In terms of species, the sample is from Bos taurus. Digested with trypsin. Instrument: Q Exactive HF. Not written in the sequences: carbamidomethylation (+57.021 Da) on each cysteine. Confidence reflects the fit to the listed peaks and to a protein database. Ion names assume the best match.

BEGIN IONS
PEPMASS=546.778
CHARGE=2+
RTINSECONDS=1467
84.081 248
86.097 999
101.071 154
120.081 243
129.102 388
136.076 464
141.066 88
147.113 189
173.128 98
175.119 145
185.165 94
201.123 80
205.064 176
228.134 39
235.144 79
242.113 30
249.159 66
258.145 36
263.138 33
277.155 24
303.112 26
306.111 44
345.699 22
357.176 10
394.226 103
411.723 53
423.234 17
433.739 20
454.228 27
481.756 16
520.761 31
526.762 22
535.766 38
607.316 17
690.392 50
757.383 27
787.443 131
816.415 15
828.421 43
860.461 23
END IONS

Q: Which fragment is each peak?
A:
  175.119 y1 +R
  423.234 y3 +FT
  690.392 y6 +PAV
  345.699 y6++
  787.443 y7 +P
  394.226 y7++
  205.064 b2 +M(ox)G
  306.111 b3 +T
  141.066 b2-CH4SO
  242.113 b3-CH4SO
  120.081 imm F

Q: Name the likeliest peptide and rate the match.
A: M(ox)GTPPAVFTR
Estimated probability: 98%
Other candidates: none found

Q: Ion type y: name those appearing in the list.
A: y1, y3, y6 and y7.

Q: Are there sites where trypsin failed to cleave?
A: No, none.

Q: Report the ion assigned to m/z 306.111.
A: m/z 306.111 represents b3, namely the first 3 residues (MGT), charge 1+.

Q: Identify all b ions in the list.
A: b2 and b3.